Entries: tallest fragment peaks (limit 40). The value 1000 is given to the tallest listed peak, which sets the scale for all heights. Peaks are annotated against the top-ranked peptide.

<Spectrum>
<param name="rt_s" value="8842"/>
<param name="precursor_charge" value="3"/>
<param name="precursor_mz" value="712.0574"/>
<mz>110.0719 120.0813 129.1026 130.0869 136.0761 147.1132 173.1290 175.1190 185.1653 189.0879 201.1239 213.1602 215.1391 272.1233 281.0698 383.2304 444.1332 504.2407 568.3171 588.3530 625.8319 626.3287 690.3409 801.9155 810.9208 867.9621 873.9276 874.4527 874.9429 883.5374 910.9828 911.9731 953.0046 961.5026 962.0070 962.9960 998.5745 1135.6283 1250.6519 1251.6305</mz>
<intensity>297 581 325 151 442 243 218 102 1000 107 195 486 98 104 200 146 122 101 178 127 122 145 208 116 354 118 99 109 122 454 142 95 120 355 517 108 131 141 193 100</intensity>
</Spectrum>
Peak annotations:
| m/z | ion |
|---|---|
| 110.0719 | imm. H |
| 129.1026 | y1-H2O |
| 130.0869 | y1-NH3 |
| 147.1132 | y1 |
| 173.1290 | int. VT-CO |
| 185.1653 | a2 |
| 189.0879 | int. TS |
| 201.1239 | int. VT |
| 213.1602 | b2 |
| 272.1233 | int. GDV |
| 383.2304 | b4-H2O |
| 568.3171 | y10++ |
| 588.3530 | y5 |
| 625.8319 | y11++ |
| 626.3287 | y11++ isotope |
| 801.9155 | y15-H2O++ |
| 810.9208 | y15++ |
| 883.5374 | y8 |
| 910.9828 | y17++ |
| 953.0046 | y18-NH3++ |
| 961.5026 | y18++ |
| 962.0070 | y18++ isotope |
| 998.5745 | y9 |
| 1135.6283 | y10 |
| 1250.6519 | y11 |
| 1251.6305 | b12 |
Possible identities:
  LVTSIGDVVN[+0.9840]HDPVVGDRLK (probable, 90%)
Mods: deamidation on N10 | Chemical formula: C93H156N26O31 | Calculated monoisotopic mass: 2133.1430 Da | Matched intensity: 72% | Protein: Glycogen phosphorylase, brain form (PYGB, P11216) | Protein positions: 623-642 | Precursor neutral mass: 2133.150 Da

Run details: Organism: Homo sapiens. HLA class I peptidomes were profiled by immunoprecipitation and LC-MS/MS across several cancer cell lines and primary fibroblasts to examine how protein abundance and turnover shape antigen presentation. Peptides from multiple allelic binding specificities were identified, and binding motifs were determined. The sample: material: cells; extract: HLA class I bound peptides (immunoprecipitation); fraction: SCX fraction 2. Peptide fragmentation: HCD.